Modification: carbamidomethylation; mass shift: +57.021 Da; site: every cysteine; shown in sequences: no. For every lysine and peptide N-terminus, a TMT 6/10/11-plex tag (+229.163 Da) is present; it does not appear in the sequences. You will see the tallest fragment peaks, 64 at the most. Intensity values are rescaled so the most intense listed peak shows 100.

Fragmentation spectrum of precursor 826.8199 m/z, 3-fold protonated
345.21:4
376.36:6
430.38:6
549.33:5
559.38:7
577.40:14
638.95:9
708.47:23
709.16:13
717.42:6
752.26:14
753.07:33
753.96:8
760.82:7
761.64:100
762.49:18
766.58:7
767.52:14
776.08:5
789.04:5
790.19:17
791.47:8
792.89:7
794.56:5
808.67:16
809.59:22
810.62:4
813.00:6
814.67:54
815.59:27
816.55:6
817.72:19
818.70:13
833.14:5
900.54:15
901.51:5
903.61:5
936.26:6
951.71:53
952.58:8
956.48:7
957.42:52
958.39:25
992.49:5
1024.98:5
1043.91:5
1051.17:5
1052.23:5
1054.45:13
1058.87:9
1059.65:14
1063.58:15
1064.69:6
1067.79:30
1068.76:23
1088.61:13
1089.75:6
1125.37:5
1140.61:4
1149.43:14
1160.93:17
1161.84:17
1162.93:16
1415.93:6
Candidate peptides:
- ISFPPEYPFKPPMIK | 0.99
Modified residues: only the fixed ones | Formula: C113[13C]12H191N20[15N]3O26S | Calculated mass: 2477.4365 Da | Share of listed intensity explained: 31% | Protein's organism: Homo sapiens | Stretches of unproven order: I1-S2, P4-E6, P8-K10, P12-I14
Peak assignments:
ion	m/z
y5	814.67
y12++	951.71
y5 isotope	815.59
y8++	708.47
y9++	790.19
b7	1063.58
b6	900.54
b3	577.40
y14-H2O++	1059.65
b3-H2O	559.38
y8	1415.93
b2	430.38
y4	717.42
b7 isotope	1064.69
y1	376.36
a3	549.33
b6 isotope	901.51
b10++	833.14
b14++	1052.23

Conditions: The sample material stems from Homo sapiens. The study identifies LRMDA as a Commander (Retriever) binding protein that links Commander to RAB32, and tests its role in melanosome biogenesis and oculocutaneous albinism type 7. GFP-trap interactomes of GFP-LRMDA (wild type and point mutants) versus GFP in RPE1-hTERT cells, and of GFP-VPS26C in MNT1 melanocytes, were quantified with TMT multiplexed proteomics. Enzyme: trypsin. The spectra were recorded with CID fragmentation. The fragment scans are low resolution (about ±0.5 m/z).